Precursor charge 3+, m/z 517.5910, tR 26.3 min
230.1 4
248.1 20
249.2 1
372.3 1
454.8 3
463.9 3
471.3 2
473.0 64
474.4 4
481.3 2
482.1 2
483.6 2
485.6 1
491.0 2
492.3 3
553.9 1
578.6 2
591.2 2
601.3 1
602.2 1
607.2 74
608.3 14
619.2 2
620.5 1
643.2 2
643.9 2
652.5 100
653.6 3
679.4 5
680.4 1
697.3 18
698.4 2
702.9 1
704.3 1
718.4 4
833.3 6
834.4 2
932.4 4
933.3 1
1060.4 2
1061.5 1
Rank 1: (cam)-RYDDPEVQKDTK
Match confidence: 0.65
Other candidates: something unlisted (confidence 0.35)
Neutral mass: 1549.751 Da
Matched peaks:
  230.1 y2-H2O
  248.1 y2
  463.9 y8-H2O²⁺
  473.0 y8²⁺
  492.3 b3
  607.2 b4
  608.3 b4 iso1
  619.2 y5
  652.5 b10²⁺
  718.4 y6
  833.3 b6
  834.4 b6 iso1
  932.4 b7
  933.3 b7 iso1
  1060.4 b8
  1061.5 b8 iso1

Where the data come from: Sampled organism(s): Mus musculus. Conditions of this sample: material: heart ventricle lysate. The digestion used trypsin. Instrument used: LTQ Orbitrap Discovery. Fragmentation used: CID. Fragment m/z values are accurate only to about 0.5.